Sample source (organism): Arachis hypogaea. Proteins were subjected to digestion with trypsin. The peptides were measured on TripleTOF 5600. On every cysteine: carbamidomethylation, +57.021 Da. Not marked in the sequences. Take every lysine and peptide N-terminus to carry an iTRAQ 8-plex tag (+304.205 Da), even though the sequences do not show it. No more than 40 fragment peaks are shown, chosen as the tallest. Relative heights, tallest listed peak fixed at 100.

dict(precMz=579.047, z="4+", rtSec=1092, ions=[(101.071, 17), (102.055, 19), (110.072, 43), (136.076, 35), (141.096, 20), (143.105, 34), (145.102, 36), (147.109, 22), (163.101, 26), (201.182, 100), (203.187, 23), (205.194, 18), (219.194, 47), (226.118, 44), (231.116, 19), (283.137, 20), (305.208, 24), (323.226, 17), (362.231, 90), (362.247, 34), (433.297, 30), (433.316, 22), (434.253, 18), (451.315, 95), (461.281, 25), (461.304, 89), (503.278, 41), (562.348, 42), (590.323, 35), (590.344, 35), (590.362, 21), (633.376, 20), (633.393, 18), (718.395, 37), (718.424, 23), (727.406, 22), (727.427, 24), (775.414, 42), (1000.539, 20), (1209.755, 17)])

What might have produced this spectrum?
1) GVEQGPQIDTEQFEK, probability 99%

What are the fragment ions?
  101.07 imm(Q)
  102.06 imm(E)
  283.14 int(QGP)
  362.23 b1
  433.32 a2
  451.32 y1
  461.30 b2
  562.35 a3
  590.34 b3
  718.40 b4
  727.43 y3
  775.41 b5
  1000.54 b7

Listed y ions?
y1 and y3.

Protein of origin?
aldehyde dehydrogenase (NAD(+)) (Ahy_B01g054897, A0A445AUI1), residues 377 to 391.

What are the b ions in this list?
b1, b2, b3, b4, b5 and b7.

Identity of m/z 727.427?
Ion: y3. m/z: 727.427. Corresponds to the last 3 residues (FEK), charge 1+.